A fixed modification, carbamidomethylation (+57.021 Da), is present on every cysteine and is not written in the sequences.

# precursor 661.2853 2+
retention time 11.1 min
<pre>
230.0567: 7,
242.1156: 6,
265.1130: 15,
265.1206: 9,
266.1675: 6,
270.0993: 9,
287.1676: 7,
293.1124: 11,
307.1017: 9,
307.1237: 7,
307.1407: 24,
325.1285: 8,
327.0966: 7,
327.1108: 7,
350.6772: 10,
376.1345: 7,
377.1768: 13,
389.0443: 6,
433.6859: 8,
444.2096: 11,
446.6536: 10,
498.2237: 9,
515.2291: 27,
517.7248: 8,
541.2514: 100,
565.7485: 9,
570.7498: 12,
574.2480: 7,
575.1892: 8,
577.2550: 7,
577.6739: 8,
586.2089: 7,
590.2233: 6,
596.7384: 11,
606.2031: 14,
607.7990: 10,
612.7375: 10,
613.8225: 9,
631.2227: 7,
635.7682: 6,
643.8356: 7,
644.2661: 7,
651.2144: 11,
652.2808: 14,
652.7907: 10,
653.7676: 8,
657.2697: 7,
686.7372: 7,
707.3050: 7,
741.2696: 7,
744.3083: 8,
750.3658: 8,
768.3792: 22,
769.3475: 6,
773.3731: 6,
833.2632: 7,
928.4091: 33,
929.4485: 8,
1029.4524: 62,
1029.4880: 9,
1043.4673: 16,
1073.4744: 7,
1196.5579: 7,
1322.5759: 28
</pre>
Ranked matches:
1. YETCNIPHCK (confidence 0.99)
Mods: only the fixed ones
Chemical formula: C55H84N16O18S2
Theoretical neutral mass: 1320.5591 Da
Error: -2.3 ppm
Matched intensity: 41%
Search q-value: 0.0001
Precursor neutral mass: 1320.556 Da
Assigned peaks: 541.2514 y4 | 1029.4524 y8 | 928.4091 y7 | 515.2291 y8²⁺ | 307.1407 y2 | 768.3792 y6 | 652.2808 prec-H2O²⁺ | 570.7498 y9-H2O²⁺ | 651.2144 b5-NH3 | 293.1124 b2 | 265.1206 a2

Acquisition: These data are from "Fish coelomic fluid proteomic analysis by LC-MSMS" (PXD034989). Digested with trypsin. Run on timsTOF Pro.